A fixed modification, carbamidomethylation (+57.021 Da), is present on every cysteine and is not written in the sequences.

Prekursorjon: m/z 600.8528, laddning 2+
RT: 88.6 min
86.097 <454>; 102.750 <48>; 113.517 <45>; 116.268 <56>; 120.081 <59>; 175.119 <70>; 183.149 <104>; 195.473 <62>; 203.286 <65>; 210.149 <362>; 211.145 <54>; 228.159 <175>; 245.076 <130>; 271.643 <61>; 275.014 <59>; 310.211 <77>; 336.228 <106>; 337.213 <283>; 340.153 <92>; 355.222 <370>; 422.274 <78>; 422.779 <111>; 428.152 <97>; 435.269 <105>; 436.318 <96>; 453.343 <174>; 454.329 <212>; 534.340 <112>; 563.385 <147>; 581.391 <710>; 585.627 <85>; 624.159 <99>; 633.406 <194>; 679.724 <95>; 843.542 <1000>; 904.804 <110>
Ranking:
- EDIPIVIVFR, 99%
Modified residues: none | Formula: C57H93N13O15 | Precursor mass error: -0.3 ppm | Explained intensity: 37% | Bonds covered: 5 of 9 | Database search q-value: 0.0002 | Protein match: DNA-directed RNA polymerase subunit beta (CAALFM_C101590CA, Q5A8Y5) | Location: 274-283
Assignments: 843.542 = y7; 86.097 = immonium L/I; 633.406 = y5; 245.076 = b2; 534.340 = y4; 340.153 = b3-H2O; 422.274 = y7²⁺; 310.211 = internal PIV; 175.119 = y1; 120.081 = immonium F

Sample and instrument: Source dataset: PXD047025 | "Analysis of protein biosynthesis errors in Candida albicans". The specimen is from Candida albicans. Sample conditions: strain: T0; genotype: wild type; material: cells; medium: YPD; time: exponential phase (OD 1.0-1.5). Peptides were generated by digestion with trypsin. Which instrument? Q Exactive.